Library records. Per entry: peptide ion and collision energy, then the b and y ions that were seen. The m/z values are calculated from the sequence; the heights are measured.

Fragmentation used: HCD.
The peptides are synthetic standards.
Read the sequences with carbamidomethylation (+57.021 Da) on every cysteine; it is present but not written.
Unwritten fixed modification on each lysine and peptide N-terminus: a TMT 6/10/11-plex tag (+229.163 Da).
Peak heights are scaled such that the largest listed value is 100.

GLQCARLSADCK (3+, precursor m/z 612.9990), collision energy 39
287.192 [14.8] [b1]
376.276 [25.9] [y1]
400.276 [22.2] [b2]
458.255 [22.2] [b6^2+]
528.334 [37.0] [b3]
536.306 [81.5] [y2]
558.313 [3.7] [b8^2+]
575.316 [3.7] [y8^2+]
593.832 [3.7] [b9^2+]
651.333 [100.0] [y3]
655.331 [3.7] [y9^2+]
688.365 [18.5] [b4]
719.361 [7.4] [y10^2+]
722.370 [14.8] [y4]
759.402 [11.1] [b5]
809.402 [25.9] [y5]
922.487 [14.8] [y6]

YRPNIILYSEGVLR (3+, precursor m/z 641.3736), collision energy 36
175.119 [81.0] [y1]
275.171 [15.0] [b2^2+]
288.203 [10.0] [y2]
380.719 [21.0] [b4^2+]
387.271 [2.0] [y3]
393.234 [5.0] [b1]
412.219 [1.0] [y7^2+]
437.261 [28.0] [b5^2+]
444.293 [54.0] [y4]
493.803 [47.0] [b6^2+]
549.335 [5.0] [b2]
550.345 [59.0] [b7^2+]
573.336 [18.0] [y5]
631.877 [39.0] [b8^2+]
660.367 [58.0] [y6]
675.393 [33.0] [b9^2+]
739.914 [33.0] [b10^2+]
760.430 [6.0] [b4]
765.444 [3.0] [y13^2+]
768.425 [100.0] [b11^2+]
817.959 [35.0] [b12^2+]
823.431 [87.0] [y7]
873.514 [13.0] [b5]
874.501 [17.0] [b13^2+]
936.515 [85.0] [y8]
986.598 [15.0] [b6]
1049.599 [34.0] [y9]
1099.682 [12.0] [b7]
1162.683 [6.0] [y10]
1262.746 [4.0] [b8]
1349.778 [2.0] [b9]
1373.779 [14.0] [y12]
1478.820 [2.0] [b10]
1535.842 [9.0] [b11]
1634.910 [2.0] [b12]

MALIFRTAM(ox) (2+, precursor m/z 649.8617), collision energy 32
166.053 [29.0] [y1]
237.090 [14.0] [y2]
338.138 [4.0] [y3]
361.211 [42.0] [b1]
432.248 [35.0] [b2]
481.296 [41.0] [b6^2+]
531.820 [22.0] [b7^2+]
545.332 [58.0] [b3]
567.339 [57.0] [b8^2+]
658.416 [100.0] [b4]
754.392 [16.0] [y6]
805.484 [40.0] [b5]
867.476 [14.0] [y7]
938.513 [30.0] [y8]

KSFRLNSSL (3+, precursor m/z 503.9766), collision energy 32
132.102 [100.0] [y1]
219.134 [76.1] [y2]
294.218 [60.9] [b1^2+]
306.166 [8.7] [y3]
337.734 [26.1] [b2^2+]
411.268 [39.1] [b3^2+]
489.318 [41.3] [b4^2+]
545.860 [17.4] [b5^2+]
602.882 [26.1] [b6^2+]
646.398 [32.6] [b7^2+]
689.394 [8.7] [y6]
689.914 [50.0] [b8^2+]
836.462 [8.7] [y7]
923.495 [19.6] [y8]

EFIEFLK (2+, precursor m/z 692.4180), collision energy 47
359.213 [100.0] [b1]
376.276 [38.0] [y1]
489.360 [15.0] [y2]
506.281 [60.0] [b2]
619.365 [22.0] [b3]
636.428 [11.0] [y3]
748.408 [36.0] [b4]
765.471 [8.0] [y4]
878.555 [2.0] [y5]
895.476 [7.0] [b5]

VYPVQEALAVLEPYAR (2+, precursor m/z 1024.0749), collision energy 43
175.119 [26.0] [y1]
246.156 [5.0] [y2]
329.239 [100.0] [b1]
492.302 [50.0] [b2]
506.272 [76.0] [y4]
589.355 [7.0] [b3]
688.423 [13.0] [b4]
748.399 [5.0] [y6]
816.482 [8.0] [b5]
847.467 [7.0] [y7]
918.504 [8.0] [y8]
945.524 [8.0] [b6]
1016.561 [11.0] [b7]
1031.588 [7.0] [y9]
1102.625 [12.0] [y10]
1129.646 [4.0] [b8]
1231.668 [6.0] [y11]
1359.727 [5.0] [y12]
1458.795 [7.0] [y13]
1555.848 [18.0] [y14]
1718.911 [5.0] [y15]

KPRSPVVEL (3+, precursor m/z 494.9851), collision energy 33
132.102 [37.5] [y1]
261.145 [6.2] [y2]
294.218 [12.5] [b1^2+]
562.371 [87.5] [b6^2+]
611.905 [100.0] [b7^2+]
676.427 [93.8] [b8^2+]

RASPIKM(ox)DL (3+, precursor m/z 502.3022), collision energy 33
132.102 [52.9] [y1]
193.639 [11.8] [b1^2+]
229.158 [11.8] [b2^2+]
247.129 [23.5] [y2]
272.674 [47.1] [b3^2+]
377.742 [29.4] [b5^2+]
394.164 [17.6] [y3]
544.340 [100.0] [b3]
556.371 [47.1] [b6^2+]
629.889 [11.8] [b7^2+]
687.402 [41.2] [b8^2+]
751.422 [35.3] [y4]
961.559 [5.9] [y6]

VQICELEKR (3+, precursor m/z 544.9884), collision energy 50
175.119 [55.0] [y1]
266.692 [16.0] [y2^2+]
329.239 [65.0] [b1]
387.755 [4.0] [y4^2+]
457.297 [100.0] [b2]
532.377 [9.0] [y2]
570.381 [21.0] [b3]
588.834 [1.0] [y7^2+]
652.863 [2.0] [y8^2+]
661.419 [2.0] [y3]
730.412 [12.0] [b4]
774.503 [3.0] [y4]
859.455 [10.0] [b5]
903.546 [2.0] [y5]
972.539 [3.0] [b6]
1063.577 [4.0] [y6]
1101.581 [1.0] [b7]
1176.661 [2.0] [y7]
1304.719 [2.0] [y8]

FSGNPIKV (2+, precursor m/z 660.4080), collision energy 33
343.244 [1.0] [y4^2+]
377.239 [39.0] [b1]
464.271 [17.0] [b2]
475.344 [32.0] [y2]
521.292 [10.0] [b3]
588.428 [3.0] [y3]
601.869 [100.0] [b7^2+]
635.335 [63.0] [b4]
685.481 [62.0] [y4]
732.388 [5.0] [b5]
799.524 [6.0] [y5]
845.472 [13.0] [b6]
856.545 [13.0] [y6]
943.577 [27.0] [y7]

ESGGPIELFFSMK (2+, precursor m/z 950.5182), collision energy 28
359.213 [100.0] [b1]
376.276 [96.0] [y1]
446.245 [50.0] [b2]
503.266 [35.0] [b3]
507.316 [34.0] [y2]
560.288 [56.0] [b4]
594.348 [81.0] [y3]
670.878 [8.0] [y9^2+]
741.417 [77.0] [y4]
770.425 [54.0] [b6]
771.415 [19.0] [y12^2+]
888.485 [64.0] [y5]
899.467 [80.0] [b7]
1001.569 [61.0] [y6]
1012.551 [55.0] [b8]
1130.612 [33.0] [y7]
1159.620 [31.0] [b9]
1306.688 [18.0] [b10]
1340.749 [14.0] [y9]
1393.720 [15.0] [b11]
1397.770 [12.0] [y10]
1524.761 [10.0] [b12]
1541.823 [20.0] [y12]

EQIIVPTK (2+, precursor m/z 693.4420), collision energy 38
337.226 [2.0] [y4^2+]
359.213 [48.0] [b1]
376.276 [32.0] [y1]
477.323 [6.0] [y2]
487.271 [53.0] [b2]
574.376 [100.0] [y3]
600.355 [44.0] [b3]
673.445 [23.0] [y4]
713.440 [44.0] [b4]
786.529 [11.0] [y5]
812.508 [33.0] [b5]
899.613 [4.0] [y6]
1027.671 [2.0] [y7]

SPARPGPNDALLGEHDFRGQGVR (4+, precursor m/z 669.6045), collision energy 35
175.119 [19.0] [y1]
317.202 [8.0] [b1]
321.200 [9.0] [b4^2+]
331.209 [4.0] [y3]
410.233 [100.0] [y7^2+]
467.746 [4.0] [y8^2+]
485.292 [4.0] [b3]
516.289 [8.0] [y5]
536.276 [21.0] [y9^2+]
561.299 [25.0] [b9^2+]
596.817 [5.0] [b10^2+]
619.653 [5.0] [b16^3+]
629.308 [6.0] [y11^2+]
653.359 [16.0] [b11^2+]
679.008 [4.0] [y19^3+]
685.850 [7.0] [y12^2+]
709.901 [6.0] [b12^2+]
720.710 [3.0] [b18^3+]
738.412 [8.0] [b13^2+]
742.392 [3.0] [y13^2+]
777.910 [21.0] [y14^2+]
787.072 [6.0] [y22^3+]
801.410 [3.0] [b21^3+]
802.933 [24.0] [b14^2+]
819.458 [4.0] [y7]
834.433 [11.0] [b22^3+]
835.424 [9.0] [y15^2+]
871.463 [4.0] [b15^2+]
892.445 [6.0] [y16^2+]
928.976 [35.0] [b16^2+]
940.972 [4.0] [y17^2+]
969.482 [4.0] [y18^2+]
1018.009 [10.0] [y19^2+]